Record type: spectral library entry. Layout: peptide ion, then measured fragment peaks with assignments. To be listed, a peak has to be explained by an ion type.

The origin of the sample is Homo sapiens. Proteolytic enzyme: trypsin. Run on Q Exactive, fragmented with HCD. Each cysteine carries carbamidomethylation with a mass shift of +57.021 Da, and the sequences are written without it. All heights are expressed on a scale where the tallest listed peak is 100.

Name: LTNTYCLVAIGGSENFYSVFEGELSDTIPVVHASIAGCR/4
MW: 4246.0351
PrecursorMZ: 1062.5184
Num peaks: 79
110.072 4 imm(H)
120.081 27 imm(F)
136.076 16 imm(Y)
175.119 7 y_1
187.072 4 internal EG
187.144 8 a_2
197.129 11 b_2-H2O
198.088 3 internal TN-H2O
199.072 6 internal SE-H2O
215.139 6 b_2
216.098 6 internal TN
217.082 6 internal SE
234.124 5 internal NF-CO
244.093 3 internal EN
249.124 4 internal FE-CO
262.119 3 internal NF
274.122 4 internal CL
277.119 11 internal FE
286.104 7 internal SDT-H2O
296.197 4 internal PVV
299.136 4 internal TNT-H2O
300.156 5 internal GEL
304.114 8 internal SDT
311.172 3 b_3-H2O
313.115 9 internal SEN-H2O
316.114 4 internal EGE
317.146 3 internal TNT
331.125 5 internal SEN
334.141 5 internal FEG
373.192 5 internal CLV
392.171 10 y_3
412.220 4 b_4-H2O
417.200 5 internal LSDT
430.233 5 b_4
433.256 3 internal PVVH
436.216 8 y_8^2
463.182 3 internal FEGE
463.212 12 y_4
485.749 7 y_9^2
575.282 5 b_5-H2O
583.810 47 y_11^2
593.294 5 b_5
640.354 5 y_12^2
663.326 16 y_6
690.875 5 y_13^2
734.366 21 y_7
748.393 6 y_14^2
748.893 7 y_14^2+i
753.323 4 b_6
791.906 17 y_15^2
848.448 5 y_16^2
848.949 8 y_16^2+i
849.376 6 b_7-NH3
866.412 6 b_7
871.423 33 y_8
912.969 3 y_17^2
941.483 18 y_18^2
947.468 6 b_8-H2O
948.458 10 b_8-NH3
965.480 8 b_8
970.491 15 y_9
996.996 3 y_19-H2O^2
1006.002 8 y_19^2
1018.506 7 b_9-H2O
1019.498 8 b_9-NH3
1036.516 10 b_9
1069.566 4 y_10
1079.537 16 y_20^2
1129.069 4 y_21^2
1129.576 6 y_21^2+i
1132.580 4 b_10-NH3
1149.601 7 b_10
1166.614 100 y_11
1172.588 8 y_22^2
1254.118 7 y_23^2
1279.701 5 y_12
1380.745 5 y_13
1495.763 3 y_14
1582.804 5 y_15
P(correct): 0.99

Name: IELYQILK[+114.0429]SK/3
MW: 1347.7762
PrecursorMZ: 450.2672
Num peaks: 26
101.072 34 imm(Q)
102.056 43 imm(E)
129.103 27 y_1-H2O
130.087 8 y_1-NH3
136.076 69 imm(Y)
147.113 12 y_1
215.139 57 a_2
216.133 8 y_2-H2O
225.124 5 b_2-H2O
234.145 39 y_2
243.134 100 b_2
356.217 56 b_3
405.214 24 internal LYQ
443.264 5 internal LK[+114.0429]S
458.274 6 y_3-H2O
469.314 6 internal ILK[+114.0429]
476.284 100 y_3
491.288 11 a_4
518.297 6 internal LYQI
519.283 16 b_4
534.258 9 internal ELYQ
571.358 4 y_4-H2O
589.368 73 y_4
647.342 10 b_5
702.453 24 y_5
813.488 9 y_6-NH3
P(correct): 0.99

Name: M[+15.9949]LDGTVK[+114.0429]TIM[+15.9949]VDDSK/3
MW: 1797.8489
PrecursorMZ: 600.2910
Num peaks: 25
129.103 60 y_1-H2O
130.087 29 y_1-NH3
147.113 51 y_1
197.129 17 b_2-CH4SO
216.134 8 y_2-H2O
233.132 100 a_2
234.146 77 y_2
256.093 16 internal DGT-H2O
261.127 26 b_2
274.103 11 internal DGT
312.156 7 b_3-CH4SO
349.173 17 y_3
376.155 14 b_3
464.201 18 y_4
477.166 10 internal M[+15.9949]VDD
516.213 7 b_5-H2O
563.269 25 y_5
569.296 7 b_6-CH4SO
583.792 8 y_9^2
646.305 25 y_6-CH4SO
710.306 32 y_6
759.390 14 y_7-CH4SO
823.392 16 y_7
860.436 18 y_8-CH4SO
924.434 20 y_8
P(correct): 0.99

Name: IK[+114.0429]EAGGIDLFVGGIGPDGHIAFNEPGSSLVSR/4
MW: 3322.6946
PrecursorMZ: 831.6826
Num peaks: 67
102.056 5 imm(E)
110.072 9 imm(H)
120.081 100 imm(F)
129.102 5 internal VG-CO
155.082 5 internal GP
157.098 3 internal VG
173.129 4 internal SL-CO
175.119 8 y_1
195.088 5 internal GH
201.123 6 internal SL
214.119 6 internal VGG
219.149 11 internal FV-CO
228.135 5 internal GGI
229.119 8 internal ID
233.165 4 internal LF-CO
247.144 4 internal FV
261.160 5 internal LF
262.151 8 y_2
270.109 3 internal GPD
286.140 4 internal GID
308.172 4 internal GHI
343.161 4 internal GGID
356.230 6 b_2
361.220 4 y_3
392.222 3 b_7^2
392.721 4 y_8-H2O^2
401.726 21 y_8^2
407.166 5 internal PDGH
449.737 22 b_8^2
485.272 4 b_3
506.279 15 b_9^2
520.253 6 internal PDGHI
556.309 5 b_4
561.339 6 y_5
579.813 6 b_10^2
591.289 4 internal PDGHIA
613.331 4 b_5
648.368 3 y_6
670.355 11 b_6
705.391 9 y_7
757.395 4 y_14^2
783.443 7 b_7
784.433 4 y_8-H2O
785.905 7 y_15^2
802.444 68 y_8
883.440 3 y_17-NH3^2
891.946 13 y_17^2
898.465 44 b_8
911.449 5 y_18-H2O^2
911.948 6 y_18-NH3^2
920.455 42 y_18^2
931.485 9 y_9
976.997 6 y_19^2
1005.508 15 y_20^2
1011.551 32 b_9
1025.007 4 y_21-H2O^2
1025.515 7 y_21-NH3^2
1034.020 45 y_21^2
1045.530 16 y_10
1083.553 12 y_22^2
1140.609 5 b_10-H2O
1157.083 4 y_23^2
1158.619 12 b_10
1192.600 15 y_11
1263.637 31 y_12
1371.732 3 b_13
1376.719 12 y_13
P(correct): 0.99

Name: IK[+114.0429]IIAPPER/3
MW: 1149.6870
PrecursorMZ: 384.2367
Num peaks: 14
102.056 9 imm(E)
158.093 13 y_1-NH3
175.119 100 y_1
249.638 43 y_4^2
304.163 5 y_2
339.203 10 b_2-NH3
356.230 13 b_2
401.216 79 y_3
469.315 18 b_3
498.268 51 y_4
540.352 14 internal K[+114.0429]IIA
569.309 11 y_5
582.400 9 b_4
653.437 6 b_5
P(correct): 0.99